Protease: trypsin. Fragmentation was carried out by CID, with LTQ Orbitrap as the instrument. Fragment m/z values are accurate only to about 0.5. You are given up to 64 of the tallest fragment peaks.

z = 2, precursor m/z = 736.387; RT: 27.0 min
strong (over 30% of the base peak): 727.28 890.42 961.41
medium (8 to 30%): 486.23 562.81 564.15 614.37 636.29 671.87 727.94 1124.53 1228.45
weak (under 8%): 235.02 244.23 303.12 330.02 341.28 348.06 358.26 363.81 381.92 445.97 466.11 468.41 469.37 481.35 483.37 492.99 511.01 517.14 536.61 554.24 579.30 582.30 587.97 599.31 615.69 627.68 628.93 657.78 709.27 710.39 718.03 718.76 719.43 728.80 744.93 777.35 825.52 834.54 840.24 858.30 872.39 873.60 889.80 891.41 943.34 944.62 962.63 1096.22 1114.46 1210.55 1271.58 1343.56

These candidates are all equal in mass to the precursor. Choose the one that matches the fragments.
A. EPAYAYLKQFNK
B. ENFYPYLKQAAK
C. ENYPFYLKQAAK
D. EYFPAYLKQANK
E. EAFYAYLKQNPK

E.

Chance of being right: 99%
Ions assigned: 244.23 is y2, 358.26 is y3, 486.23 is y4, 614.37 is y5, 890.42 is y7, 961.41 is y8, 481.35 is y8++, 1124.53 is y9, 562.81 is y9++, 1271.58 is y10, 636.29 is y10++, 671.87 is y11++, 348.06 is b3, 582.30 is b5, 858.30 is b7, 1114.46 is b9, 1228.45 is b10, 872.39 is y7-H2O, 330.02 is b3-H2O, 492.99 is b4-H2O, 564.15 is b5-H2O, 840.24 is b7-H2O, 1210.55 is b10-H2O, 554.24 is a5, 891.41 is y7 iso1